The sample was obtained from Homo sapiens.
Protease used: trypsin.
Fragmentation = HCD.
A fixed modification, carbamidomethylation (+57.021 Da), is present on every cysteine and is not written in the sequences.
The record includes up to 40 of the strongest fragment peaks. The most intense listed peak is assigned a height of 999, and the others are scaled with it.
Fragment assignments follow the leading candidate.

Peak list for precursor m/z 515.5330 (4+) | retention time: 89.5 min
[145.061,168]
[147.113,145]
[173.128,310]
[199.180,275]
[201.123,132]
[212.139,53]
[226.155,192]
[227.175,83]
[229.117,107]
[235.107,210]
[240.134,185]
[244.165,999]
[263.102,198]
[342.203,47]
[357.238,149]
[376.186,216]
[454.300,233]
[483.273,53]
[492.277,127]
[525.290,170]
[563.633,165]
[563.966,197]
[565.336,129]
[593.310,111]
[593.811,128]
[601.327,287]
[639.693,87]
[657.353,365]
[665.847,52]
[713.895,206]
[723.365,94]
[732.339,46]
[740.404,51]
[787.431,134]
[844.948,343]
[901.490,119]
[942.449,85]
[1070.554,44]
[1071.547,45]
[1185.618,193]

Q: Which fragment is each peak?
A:
147.113  y1 +K
244.165  y2 +P
454.300  y4 +PL
492.277  y9++
1185.618  y11 +SD
593.310  y11++
657.353  y12++ +K
713.895  y13++ +L
787.431  y14++ +F
525.290  y14+++
844.948  y15++ +D
563.633  y15+++
901.490  y16++ +L
601.327  y16+++
145.061  b2 +GS
226.155  y2-H2O
565.336  y5-NH3
483.273  y9-H2O++
240.134  b3-H2O
173.128  int SL-CO
199.180  int LL-CO
201.123  int SL
227.175  int LL
229.117  int LD
235.107  int DF-CO
263.102  int DF
342.203  int LLD
376.186  int LDF
563.966  y15+++ isotope
593.811  y11++ isotope

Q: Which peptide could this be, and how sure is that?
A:
1. GSLLDFLKSDEGSKQPLPK 99%

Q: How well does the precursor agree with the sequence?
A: The deviation from the calculated m/z of 515.5322 is +1.5 ppm.